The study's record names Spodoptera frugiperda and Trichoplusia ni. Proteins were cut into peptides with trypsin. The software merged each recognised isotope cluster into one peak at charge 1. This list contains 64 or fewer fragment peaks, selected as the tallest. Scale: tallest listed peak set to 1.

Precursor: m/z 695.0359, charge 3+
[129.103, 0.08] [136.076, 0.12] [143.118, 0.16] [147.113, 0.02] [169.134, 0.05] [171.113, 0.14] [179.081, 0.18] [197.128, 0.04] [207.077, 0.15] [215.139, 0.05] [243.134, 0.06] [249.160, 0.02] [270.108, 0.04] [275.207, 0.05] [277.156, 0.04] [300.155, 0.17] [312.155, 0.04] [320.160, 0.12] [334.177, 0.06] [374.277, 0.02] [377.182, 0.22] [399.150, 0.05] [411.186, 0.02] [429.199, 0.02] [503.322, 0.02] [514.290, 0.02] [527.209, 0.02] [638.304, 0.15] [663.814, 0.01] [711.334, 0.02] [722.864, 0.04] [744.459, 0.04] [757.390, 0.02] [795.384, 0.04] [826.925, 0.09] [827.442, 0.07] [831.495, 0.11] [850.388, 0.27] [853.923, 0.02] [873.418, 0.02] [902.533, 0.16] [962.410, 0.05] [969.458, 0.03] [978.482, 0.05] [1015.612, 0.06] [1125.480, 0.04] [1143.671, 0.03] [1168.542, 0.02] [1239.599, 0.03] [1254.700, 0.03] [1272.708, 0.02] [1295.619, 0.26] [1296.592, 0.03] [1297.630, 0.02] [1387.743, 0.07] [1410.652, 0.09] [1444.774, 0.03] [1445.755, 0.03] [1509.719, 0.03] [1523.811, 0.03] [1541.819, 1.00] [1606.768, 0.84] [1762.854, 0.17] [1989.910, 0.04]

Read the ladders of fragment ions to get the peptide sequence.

The precursor at m/z 695.0359 with charge 3+ has a neutral mass of 2082.086 Da.

y ions: C-terminus first, starting mass water plus a proton (19.018):
y1 147.113: +128.095 = K
y2 275.207: +128.094 = K
y3 374.277: +99.070 = V
y4 503.322: +129.045 = E
y ion 744.459: +241.137 = possibly L/I + Q
y ion 831.495: +87.036 = S
y ion 902.533: +71.038 = A
y ion 1015.612: +113.079 = L/I
y ion 1143.671: +128.059 = Q
y ion 1272.708: +129.037 = E
y ion 1387.743: +115.035 = a mass that would fit D
y ion 1444.774: +57.031 = G
y ion 1541.819: +97.045 = P
MH+ exceeds the last y ion by 541.27, corresponding to an unread stretch

The b series is read from the N-terminus and starts from a proton (1.007):
b2 171.113: +170.106 = possibly A + V, or G + L/I
b3 300.155: +129.042 = E

The complement of y 1541.819 lies 242.13 from b 300.155: possibly E + L/I, or K + N

Putting the steps together: <gap 170.106>E<gap 242.13>PG<gap 115.035>EQLAS<gap 241.137>EVKK. This is not a full sequence. L = Leu or Ile.

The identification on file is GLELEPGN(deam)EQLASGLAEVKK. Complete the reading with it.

Gap 170.106 -> GL (170.106)
Gap 242.13 -> LE (242.127)
Gap 115.035 -> N(deam) (115.027)
Gap 241.137 -> GLA (241.143)
The whole peptide comes to 2082.084 Da, against 2082.086 measured.

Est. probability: 95%
What each peak is: 147.113 -> y1+; 275.207 -> y2+; 374.277 -> y3+; 503.322 -> y4+; 744.459 -> y7+; 831.495 -> y8+; 902.533 -> y9+; 1015.612 -> y10+; 1143.671 -> y11+; 1272.708 -> y12+; 1387.743 -> y13+; 1444.774 -> y14+; 1541.819 -> y15+; 171.113 -> b2+; 300.155 -> b3+; 129.103 -> y1-H2O+; 1254.700 -> y12-H2O+; 1523.811 -> y15-H2O+; 826.925 -> y16-H2O++; 143.118 -> a2+; 270.108 -> int. PGN(deam); 399.150 -> int. EPGN(deam); 527.209 -> int. PGN(deam)EQ